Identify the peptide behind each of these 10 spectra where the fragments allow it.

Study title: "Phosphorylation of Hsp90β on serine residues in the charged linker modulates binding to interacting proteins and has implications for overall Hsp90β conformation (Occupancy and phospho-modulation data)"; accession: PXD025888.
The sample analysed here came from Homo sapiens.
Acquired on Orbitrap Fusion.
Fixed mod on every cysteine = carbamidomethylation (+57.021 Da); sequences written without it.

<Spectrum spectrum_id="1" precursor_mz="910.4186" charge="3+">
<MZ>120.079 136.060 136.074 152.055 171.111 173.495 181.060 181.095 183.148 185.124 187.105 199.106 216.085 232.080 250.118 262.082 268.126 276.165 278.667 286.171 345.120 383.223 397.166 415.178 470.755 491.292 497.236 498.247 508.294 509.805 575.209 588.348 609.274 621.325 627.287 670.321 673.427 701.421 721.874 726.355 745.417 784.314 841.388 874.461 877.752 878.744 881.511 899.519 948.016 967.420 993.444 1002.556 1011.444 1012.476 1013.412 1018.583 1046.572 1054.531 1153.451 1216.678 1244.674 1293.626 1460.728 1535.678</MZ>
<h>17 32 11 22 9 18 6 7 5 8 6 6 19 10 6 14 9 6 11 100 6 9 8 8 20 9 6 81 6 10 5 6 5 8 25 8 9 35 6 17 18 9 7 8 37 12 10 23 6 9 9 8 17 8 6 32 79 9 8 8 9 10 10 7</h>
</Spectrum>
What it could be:
#1 LGPGR(+10)PLPTFPTSECTS(ph)DVEPDTR(+10) - 0.70
#2 LGPGR(+10)PLPTFPTSECT(ph)SDVEPDTR(+10) - 0.20
#3 LGPGR(+10)PLPTFPTS(ph)ECTSDVEPDTR(+10) - 0.05
The doubt is over which residue is modified.
Fragment ions for the first candidate: 120.079 [immonium F], 171.111 [b2], 181.095 [internal PT-H2O], 185.124 [y1], 199.106 [internal PT], 262.082 [internal CT], 286.171 [y2], 415.178 [internal PTSE], 491.292 [b5], 498.247 [y4], 575.209 [internal PTSEC], 588.348 [b6], 609.274 [y5-H2O], 627.287 [y5], 673.427 [a7], 701.421 [b7], 721.874 [b14-H2O(2+)], 726.355 [y6], 841.388 [y7], 877.752 [p-H3PO4(3+)], 881.511 [b9-H2O], 899.519 [b9], 993.444 [b18-H2O(2+)], 1011.444 [y9-H3PO4], 1018.583 [a10], 1046.572 [b10], 1216.678 [a12], 1244.674 [b12], 1460.728 [b14]

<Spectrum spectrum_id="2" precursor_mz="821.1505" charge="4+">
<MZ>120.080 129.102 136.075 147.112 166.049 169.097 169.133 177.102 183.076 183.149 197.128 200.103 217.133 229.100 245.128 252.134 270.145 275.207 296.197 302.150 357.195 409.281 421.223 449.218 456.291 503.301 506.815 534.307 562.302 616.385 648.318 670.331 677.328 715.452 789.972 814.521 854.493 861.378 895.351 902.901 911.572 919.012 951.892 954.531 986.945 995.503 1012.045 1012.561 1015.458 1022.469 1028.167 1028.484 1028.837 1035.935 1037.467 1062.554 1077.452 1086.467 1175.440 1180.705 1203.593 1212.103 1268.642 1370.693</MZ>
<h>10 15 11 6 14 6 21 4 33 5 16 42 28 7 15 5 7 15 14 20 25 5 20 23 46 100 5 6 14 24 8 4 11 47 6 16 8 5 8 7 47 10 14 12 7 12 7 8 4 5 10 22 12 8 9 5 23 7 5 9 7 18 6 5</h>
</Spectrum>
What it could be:
#1 AQPFGFIDS(ph)DTDAEEERIPATPVVIPMKK - 0.90
#2 AQPFGFIDSDT(ph)DAEEERIPATPVVIPMKK - 0.10
The doubt is over which residue is modified.
Modified residues: phosphorylation on S9
Fragment ions for the first candidate: 120.080 [immonium F], 129.102 [y1-H2O], 147.112 [y1], 169.097 [internal PA], 169.133 [internal PV-CO], 183.076 [b2-NH3], 197.128 [internal PV], 200.103 [b2], 217.133 [internal PF-CO], 229.100 [internal PM], 245.128 [internal PF], 252.134 [internal PAT-H2O], 270.145 [internal PAT], 275.207 [y2], 296.197 [internal PVV], 302.150 [internal PFG], 357.195 [internal PMK], 409.281 [internal PVVI], 449.218 [internal PFGF], 456.291 [y8(2+)], 503.301 [y4], 506.815 [y9(2+)], 562.302 [internal PFGFI], 616.385 [y5], 648.318 [b6], 677.328 [internal PFGFID], 715.452 [y6], 789.972 [y14(2+)], 814.521 [y7], 854.493 [y15(2+)], 911.572 [y8], 919.012 [y16(2+)], 954.531 [y17(2+)], 1012.045 [y18(2+)], 1012.561 [y18(2+) iso1], 1028.167 [y27(3+)], 1028.484 [y27(3+) iso1], 1180.705 [y11], 1203.593 [y21(2+)], 1212.103 [y22-H3PO4(2+)], 1268.642 [y23-H3PO4(2+)], 1370.693 [y25-H3PO4(2+)]

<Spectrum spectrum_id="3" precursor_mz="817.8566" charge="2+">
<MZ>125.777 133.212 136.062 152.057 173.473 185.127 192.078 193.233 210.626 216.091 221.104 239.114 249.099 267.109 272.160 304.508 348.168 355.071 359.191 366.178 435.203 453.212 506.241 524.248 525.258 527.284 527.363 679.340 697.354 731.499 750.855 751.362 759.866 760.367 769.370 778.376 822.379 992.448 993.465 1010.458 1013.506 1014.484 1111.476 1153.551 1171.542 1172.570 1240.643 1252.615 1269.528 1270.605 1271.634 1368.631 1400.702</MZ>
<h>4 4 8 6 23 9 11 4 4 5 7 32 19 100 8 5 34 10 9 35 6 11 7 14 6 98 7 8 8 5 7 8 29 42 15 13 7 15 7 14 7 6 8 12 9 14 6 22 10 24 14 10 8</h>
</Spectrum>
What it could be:
#1 HEVSASTQST(ph)PASSR(+10) - 0.65
#2 HEVSASTQS(ph)TPASSR(+10) - 0.25
#3 HEVSAS(ph)TQSTPASSR(+10) - 0.05
The doubt is over which residue is modified.
Fragment ions for the first candidate: 185.127 [y1], 239.114 [a2], 249.099 [b2-H2O], 267.109 [b2], 272.160 [y2], 348.168 [b3-H2O], 359.191 [y3], 366.178 [b3], 435.203 [b4-H2O], 453.212 [b4], 506.241 [b5-H2O], 524.248 [b5], 525.258 [b5 iso1], 527.284 [y5], 697.354 [y7-H3PO4], 822.379 [b8-H2O], 1010.458 [b10-H3PO4], 1013.506 [y10-H3PO4], 1111.476 [y10], 1171.542 [y12-H3PO4], 1269.528 [y12]

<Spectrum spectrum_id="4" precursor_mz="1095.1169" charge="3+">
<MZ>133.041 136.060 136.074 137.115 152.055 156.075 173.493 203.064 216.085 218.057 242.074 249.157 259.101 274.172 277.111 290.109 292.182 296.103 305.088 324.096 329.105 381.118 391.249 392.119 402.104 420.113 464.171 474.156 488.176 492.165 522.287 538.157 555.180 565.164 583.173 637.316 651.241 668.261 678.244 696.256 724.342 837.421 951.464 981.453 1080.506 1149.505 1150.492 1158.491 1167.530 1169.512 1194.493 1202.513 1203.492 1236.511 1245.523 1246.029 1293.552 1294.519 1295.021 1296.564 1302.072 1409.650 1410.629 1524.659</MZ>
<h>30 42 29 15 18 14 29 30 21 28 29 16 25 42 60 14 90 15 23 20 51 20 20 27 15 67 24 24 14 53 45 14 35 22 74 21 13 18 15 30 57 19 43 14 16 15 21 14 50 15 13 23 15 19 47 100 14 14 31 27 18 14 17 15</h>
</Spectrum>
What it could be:
#1 DSGCYISSGNS(ph)DNGK(+8)EDLESENLSDMVHK(+8) - 0.70
#2 DSGCYISS(ph)GNSDNGK(+8)EDLESENLSDMVHK(+8) - 0.20
#3 DSGCYIS(ph)SGNSDNGK(+8)EDLESENLSDMVHK(+8) - 0.10
The doubt is over which residue is modified.
Fragment ions for the first candidate: 133.041 [immonium C(cam)], 136.074 [immonium Y], 137.115 [y1-H2O], 203.064 [b2], 218.057 [internal GC], 242.074 [b3-H2O], 259.101 [internal SGN], 274.172 [y2-H2O], 292.182 [y2], 296.103 [internal CY-CO], 305.088 [internal SGC], 324.096 [internal CY], 381.118 [internal GCY], 391.249 [y3], 392.119 [a4], 402.104 [b4-H2O], 420.113 [b4], 522.287 [y4], 555.180 [a5], 565.164 [b5-H2O], 583.173 [b5], 637.316 [y5], 668.261 [a6], 678.244 [b6-H2O], 696.256 [b6], 724.342 [y6], 837.421 [y7], 951.464 [y8], 1080.506 [y9], 1150.492 [y10-NH3], 1158.491 [y21-H3PO4(2+)], 1167.530 [y10], 1245.523 [y23-H3PO4(2+)], 1246.029 [y23-H3PO4(2+) iso1], 1294.519 [y23(2+)], 1295.021 [y23(2+) iso1], 1296.564 [y11], 1302.072 [y24-H3PO4(2+)], 1409.650 [y12], 1524.659 [y13]

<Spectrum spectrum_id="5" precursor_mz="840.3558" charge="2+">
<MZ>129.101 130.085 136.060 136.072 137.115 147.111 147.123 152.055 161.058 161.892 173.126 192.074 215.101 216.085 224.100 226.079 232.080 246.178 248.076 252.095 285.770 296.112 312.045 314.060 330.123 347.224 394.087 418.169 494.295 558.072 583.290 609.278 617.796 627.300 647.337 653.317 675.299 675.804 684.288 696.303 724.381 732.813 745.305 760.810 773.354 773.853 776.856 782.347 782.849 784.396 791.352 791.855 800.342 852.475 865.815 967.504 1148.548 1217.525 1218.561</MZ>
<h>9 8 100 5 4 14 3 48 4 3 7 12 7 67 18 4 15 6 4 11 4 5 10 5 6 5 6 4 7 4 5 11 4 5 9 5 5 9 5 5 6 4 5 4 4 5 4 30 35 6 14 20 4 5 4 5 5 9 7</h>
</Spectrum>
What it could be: no peptide assigned

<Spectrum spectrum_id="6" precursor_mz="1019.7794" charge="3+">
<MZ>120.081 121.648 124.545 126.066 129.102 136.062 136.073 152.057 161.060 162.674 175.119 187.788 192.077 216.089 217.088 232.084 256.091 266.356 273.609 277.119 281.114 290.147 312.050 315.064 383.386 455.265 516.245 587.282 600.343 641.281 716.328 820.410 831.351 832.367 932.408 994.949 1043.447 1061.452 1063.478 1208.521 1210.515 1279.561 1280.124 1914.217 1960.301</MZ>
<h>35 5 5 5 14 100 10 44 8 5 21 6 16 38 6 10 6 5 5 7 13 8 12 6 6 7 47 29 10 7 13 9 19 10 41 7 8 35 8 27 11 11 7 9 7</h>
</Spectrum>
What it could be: unidentified

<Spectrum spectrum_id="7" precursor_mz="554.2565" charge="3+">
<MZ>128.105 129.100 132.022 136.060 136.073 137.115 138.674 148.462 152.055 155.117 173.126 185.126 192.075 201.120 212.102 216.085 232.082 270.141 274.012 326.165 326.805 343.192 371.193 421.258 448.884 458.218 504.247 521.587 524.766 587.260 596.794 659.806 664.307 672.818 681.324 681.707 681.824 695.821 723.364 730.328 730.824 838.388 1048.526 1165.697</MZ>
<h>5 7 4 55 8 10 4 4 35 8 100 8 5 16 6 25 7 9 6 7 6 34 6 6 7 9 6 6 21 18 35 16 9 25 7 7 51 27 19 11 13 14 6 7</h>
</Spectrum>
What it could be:
#1 SIS(ph)TSGPLDK(+8)EDTGR(+10) - 0.80
#2 SIST(ph)SGPLDK(+8)EDTGR(+10) - 0.15
The doubt is over which residue is modified.
Fragment ions for the first candidate: 173.126 [a2], 185.126 [y1], 201.120 [b2], 270.141 [b3-H3PO4], 326.165 [y3-NH3], 343.192 [y3], 371.193 [b4-H3PO4], 458.218 [y4], 521.587 [p-H3PO4(3+)], 524.766 [y9(2+)], 587.260 [y5], 596.794 [y11(2+)], 681.824 [y13-H3PO4(2+)], 723.364 [y6], 730.824 [y13(2+)], 838.388 [y7], 1048.526 [y9]

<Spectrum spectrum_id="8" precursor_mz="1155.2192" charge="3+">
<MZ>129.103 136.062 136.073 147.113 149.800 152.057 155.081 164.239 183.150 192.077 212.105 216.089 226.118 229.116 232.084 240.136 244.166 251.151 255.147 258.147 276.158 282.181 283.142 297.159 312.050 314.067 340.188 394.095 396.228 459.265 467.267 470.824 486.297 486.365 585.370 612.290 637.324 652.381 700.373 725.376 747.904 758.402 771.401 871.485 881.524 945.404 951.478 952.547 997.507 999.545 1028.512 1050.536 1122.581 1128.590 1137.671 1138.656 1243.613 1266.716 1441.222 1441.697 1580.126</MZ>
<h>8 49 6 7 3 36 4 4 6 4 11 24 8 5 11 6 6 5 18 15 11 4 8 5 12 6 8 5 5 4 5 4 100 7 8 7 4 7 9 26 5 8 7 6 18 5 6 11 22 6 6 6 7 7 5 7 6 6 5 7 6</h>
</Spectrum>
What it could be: unknown

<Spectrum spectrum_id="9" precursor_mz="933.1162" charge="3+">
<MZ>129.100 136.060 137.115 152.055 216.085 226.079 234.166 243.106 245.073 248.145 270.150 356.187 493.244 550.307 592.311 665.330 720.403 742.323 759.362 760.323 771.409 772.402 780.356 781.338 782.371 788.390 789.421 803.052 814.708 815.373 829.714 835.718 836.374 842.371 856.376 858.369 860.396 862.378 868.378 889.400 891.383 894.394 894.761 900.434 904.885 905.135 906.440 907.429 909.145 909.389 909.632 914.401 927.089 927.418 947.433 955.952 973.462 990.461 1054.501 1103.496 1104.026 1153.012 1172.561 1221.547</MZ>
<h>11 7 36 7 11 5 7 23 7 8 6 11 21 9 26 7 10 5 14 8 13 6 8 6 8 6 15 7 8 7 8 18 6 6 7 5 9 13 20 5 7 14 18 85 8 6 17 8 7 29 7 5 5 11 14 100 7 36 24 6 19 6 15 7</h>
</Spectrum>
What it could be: no peptide assigned

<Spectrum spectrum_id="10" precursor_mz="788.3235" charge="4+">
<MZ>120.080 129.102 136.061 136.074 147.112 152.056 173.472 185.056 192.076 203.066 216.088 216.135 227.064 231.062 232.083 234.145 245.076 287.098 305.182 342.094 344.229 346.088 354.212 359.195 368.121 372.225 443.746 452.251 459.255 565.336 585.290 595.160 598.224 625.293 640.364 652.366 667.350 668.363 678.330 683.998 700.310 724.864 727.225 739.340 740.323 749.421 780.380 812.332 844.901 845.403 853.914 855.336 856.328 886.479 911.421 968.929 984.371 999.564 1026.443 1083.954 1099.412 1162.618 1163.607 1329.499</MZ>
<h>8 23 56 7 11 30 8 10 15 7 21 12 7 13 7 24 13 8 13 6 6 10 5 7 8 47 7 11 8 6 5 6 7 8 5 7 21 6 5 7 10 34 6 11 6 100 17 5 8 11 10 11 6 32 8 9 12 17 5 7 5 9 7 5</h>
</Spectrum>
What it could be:
#1 KSGVSS(ph)DNEDDDDEEDGNYLHPSLFASK - 0.85
#2 KSGVS(ph)SDNEDDDDEEDGNYLHPSLFASK - 0.10
#3 KS(ph)GVSSDNEDDDDEEDGNYLHPSLFASK - 0.05
The doubt is over which residue is modified.
Modified residues: phosphorylation on S6
Fragment ions for the first candidate: 120.080 [immonium F], 129.102 [y1-H2O], 136.074 [immonium Y], 147.112 [y1], 203.066 [internal DD-CO], 216.135 [b2], 227.064 [internal ED-H2O], 231.062 [internal DD], 234.145 [y2], 245.076 [internal ED], 287.098 [internal DGN], 305.182 [y3], 344.229 [a4], 346.088 [internal DDD], 354.212 [b4-H2O], 372.225 [b4], 443.746 [y8(2+)], 452.251 [y4], 459.255 [b5], 565.336 [y5], 652.366 [y6], 667.350 [y12(2+)], 724.864 [y13(2+)], 749.421 [y7], 780.380 [y14-H2O(2+)], 844.901 [y15-H2O(2+)], 845.403 [y15-NH3(2+)], 853.914 [y15(2+)], 855.336 [b8], 856.328 [b8 iso1], 886.479 [y8], 911.421 [y16(2+)], 968.929 [y17(2+)], 984.371 [b9], 999.564 [y9], 1026.443 [y18(2+)], 1083.954 [y19(2+)], 1099.412 [b10], 1162.618 [y10], 1163.607 [y10 iso1]